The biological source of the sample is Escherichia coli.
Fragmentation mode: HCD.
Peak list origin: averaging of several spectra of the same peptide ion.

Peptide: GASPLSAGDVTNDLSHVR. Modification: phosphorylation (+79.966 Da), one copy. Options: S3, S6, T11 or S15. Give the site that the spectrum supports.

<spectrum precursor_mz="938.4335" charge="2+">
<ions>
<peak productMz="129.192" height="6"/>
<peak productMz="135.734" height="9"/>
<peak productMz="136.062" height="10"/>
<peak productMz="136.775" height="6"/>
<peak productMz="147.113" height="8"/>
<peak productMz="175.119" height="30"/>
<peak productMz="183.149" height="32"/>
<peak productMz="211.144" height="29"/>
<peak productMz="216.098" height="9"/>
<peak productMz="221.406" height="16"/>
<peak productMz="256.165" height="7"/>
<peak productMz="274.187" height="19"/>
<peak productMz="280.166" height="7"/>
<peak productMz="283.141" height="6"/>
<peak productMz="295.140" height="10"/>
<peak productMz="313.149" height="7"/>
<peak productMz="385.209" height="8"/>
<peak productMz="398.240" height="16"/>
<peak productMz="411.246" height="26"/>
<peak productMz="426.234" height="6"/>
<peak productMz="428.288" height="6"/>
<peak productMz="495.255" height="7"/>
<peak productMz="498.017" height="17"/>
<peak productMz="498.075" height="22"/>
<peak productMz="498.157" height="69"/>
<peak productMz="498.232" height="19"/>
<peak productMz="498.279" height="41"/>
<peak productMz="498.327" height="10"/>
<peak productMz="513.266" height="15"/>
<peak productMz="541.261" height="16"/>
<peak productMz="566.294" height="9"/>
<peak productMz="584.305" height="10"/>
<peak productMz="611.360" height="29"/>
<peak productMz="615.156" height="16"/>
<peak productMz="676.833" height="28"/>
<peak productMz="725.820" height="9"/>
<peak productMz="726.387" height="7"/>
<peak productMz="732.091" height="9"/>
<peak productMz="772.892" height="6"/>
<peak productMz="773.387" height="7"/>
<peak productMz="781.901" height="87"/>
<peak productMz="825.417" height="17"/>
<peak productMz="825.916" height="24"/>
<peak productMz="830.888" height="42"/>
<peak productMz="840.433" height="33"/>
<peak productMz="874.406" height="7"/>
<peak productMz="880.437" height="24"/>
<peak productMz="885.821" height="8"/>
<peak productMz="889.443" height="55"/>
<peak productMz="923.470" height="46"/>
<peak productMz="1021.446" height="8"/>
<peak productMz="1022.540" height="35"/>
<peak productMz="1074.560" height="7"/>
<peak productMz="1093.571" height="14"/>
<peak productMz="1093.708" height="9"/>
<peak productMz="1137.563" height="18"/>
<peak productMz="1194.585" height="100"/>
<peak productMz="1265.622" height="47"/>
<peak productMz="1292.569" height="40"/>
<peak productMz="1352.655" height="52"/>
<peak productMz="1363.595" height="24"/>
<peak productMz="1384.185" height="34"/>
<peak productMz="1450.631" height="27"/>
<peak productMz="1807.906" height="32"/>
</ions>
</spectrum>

The modification is placed on T11, which gives GASPLSAGDVT[Phospho]NDLSHVR. A fit to y4 at 498.279, y5 at 611.360 and y7 at 840.433 is obtained with T11 and not with S15. The evidence from b6 at 513.266, y11 at 1292.569 and y12 at 1363.595 fits T11 and not S6. The ion evidence from y15^2 at 830.888, y11 at 1292.569 and y13 at 1450.631 matches a modified T11 and not a modification on S3.

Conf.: confident
Matched peaks: 175.119 y1 +R | 274.187 y2 +V | 411.246 y3 +H | 498.279 y4 +S | 611.360 y5 +L | 726.387 y6 +D | 840.433 y7 +N | 1021.446 y8 +T[Phospho] | 1292.569 y11 +GDV | 1363.595 y12 +A | 1450.631 y13 +S | 725.820 y13^2 | 830.888 y15^2 +PL | 874.406 y16^2 +S | 216.098 b3 +GAS | 313.149 b4 +P | 426.234 b5 +L | 513.266 b6 +S | 584.305 b7 +A | 923.470 y8-H3PO4 | 1022.540 y9-H3PO4 | 1137.563 y10-H3PO4 | 1194.585 y11-H3PO4 | 1265.622 y12-H3PO4 | 1352.655 y13-H3PO4 | 676.833 y13-H3PO4^2 | 781.901 y15-H3PO4^2 | 825.417 y16-H3PO4^2 | 295.140 b4-H2O | 495.255 b6-H2O | 566.294 b7-H2O | 398.240 a5 | 889.443 precursor-H3PO4^2 | 183.149 int. PL-CO | 211.144 int. PL | 385.209 int. SPLS | 541.261 int. PLSAGD | 825.916 y16-H3PO4^2 iso1